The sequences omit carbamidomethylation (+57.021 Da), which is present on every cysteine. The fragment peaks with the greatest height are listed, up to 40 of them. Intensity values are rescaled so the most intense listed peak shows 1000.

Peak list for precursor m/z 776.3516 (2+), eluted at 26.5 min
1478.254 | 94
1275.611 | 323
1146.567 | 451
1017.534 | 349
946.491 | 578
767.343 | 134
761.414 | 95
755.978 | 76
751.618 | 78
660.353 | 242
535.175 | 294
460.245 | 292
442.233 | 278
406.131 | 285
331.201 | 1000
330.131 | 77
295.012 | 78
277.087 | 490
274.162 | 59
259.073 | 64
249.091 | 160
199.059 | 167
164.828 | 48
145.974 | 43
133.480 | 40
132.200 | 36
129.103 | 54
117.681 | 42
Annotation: 331.201: y3, 946.491: y9, 277.087: b2, 1146.567: y11, 1017.534: y10, 1275.611: y12, 535.175: b4, 460.245: y4, 406.131: b3, 442.233: y4-H2O, 660.353: y6, 249.091: a2, 767.343: p-H2O++, 761.414: y7, 330.131: internal EEA, 259.073: b2-H2O, 129.103: y1-H2O
Matches:
1. M(ox)EEEAGQTSIEPSK | confident, 99%
Theoretical neutral mass: 1550.6770 Da
Mass error: +7.5 ppm
Matched intensity: 87%
Bonds covered: 8 of 13
From protein: Protein zer-1 homolog (ZER1, Q7Z7L7)
Residues: 300-313
Neutral mass: 1550.689 Da
Stretches of unproven order: M1-E2, G6-Q7, S9-I10, P12-K14

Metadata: Derived from Homo sapiens. Digestion protease: trypsin. Dissociation method: HCD.